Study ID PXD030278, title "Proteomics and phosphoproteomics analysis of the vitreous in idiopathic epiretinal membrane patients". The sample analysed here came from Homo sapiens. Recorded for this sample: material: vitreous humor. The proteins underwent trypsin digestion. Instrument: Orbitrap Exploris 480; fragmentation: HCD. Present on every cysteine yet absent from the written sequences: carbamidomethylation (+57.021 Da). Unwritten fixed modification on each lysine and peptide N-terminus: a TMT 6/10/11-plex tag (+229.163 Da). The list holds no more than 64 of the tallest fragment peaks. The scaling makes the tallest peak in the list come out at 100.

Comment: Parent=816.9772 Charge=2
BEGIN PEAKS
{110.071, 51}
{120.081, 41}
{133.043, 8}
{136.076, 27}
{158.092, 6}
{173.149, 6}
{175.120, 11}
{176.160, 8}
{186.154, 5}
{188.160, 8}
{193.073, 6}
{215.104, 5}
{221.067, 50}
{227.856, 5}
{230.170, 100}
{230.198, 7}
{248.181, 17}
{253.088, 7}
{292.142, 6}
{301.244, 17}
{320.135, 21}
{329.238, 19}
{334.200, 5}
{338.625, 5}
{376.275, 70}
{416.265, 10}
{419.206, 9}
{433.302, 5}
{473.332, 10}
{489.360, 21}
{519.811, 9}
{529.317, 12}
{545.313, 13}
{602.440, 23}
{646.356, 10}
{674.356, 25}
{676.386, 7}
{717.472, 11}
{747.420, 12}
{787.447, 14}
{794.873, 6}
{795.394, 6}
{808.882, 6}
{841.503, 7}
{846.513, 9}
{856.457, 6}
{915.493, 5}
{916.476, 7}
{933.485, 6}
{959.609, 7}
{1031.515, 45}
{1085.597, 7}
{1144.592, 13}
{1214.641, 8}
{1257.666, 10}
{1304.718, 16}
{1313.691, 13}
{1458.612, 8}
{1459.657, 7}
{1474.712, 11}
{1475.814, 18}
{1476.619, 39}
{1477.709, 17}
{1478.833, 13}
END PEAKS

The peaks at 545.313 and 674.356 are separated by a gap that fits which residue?
The gap comes to 129.043. The residue that fits is glutamate (E), residue mass 129.043.

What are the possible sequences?
VSEEIEDIIK
Certainty: very high

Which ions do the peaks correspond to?
230.17 tag ion, 301.24 a1, 329.24 b1, 376.28 y1, 416.27 b2, 489.36 y2, 545.31 b3, 602.44 y3, 646.36 a4, 674.36 b4, 717.47 y4, 787.45 b5, 846.51 y5, 916.48 b6, 959.61 y6, 1031.52 b7, 1144.59 b8, 1257.67 b9, 1304.72 y9

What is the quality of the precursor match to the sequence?
The calculated m/z equals 816.9767; accordingly, the error equals +0.7 ppm.

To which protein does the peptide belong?
Gamma-glutamylcyclotransferase (GGCT, O75223), residues 172 to 181.

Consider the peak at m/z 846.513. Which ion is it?
The m/z 846.513 peak is y5, meaning the last 5 residues (EDIIK), charge 1+.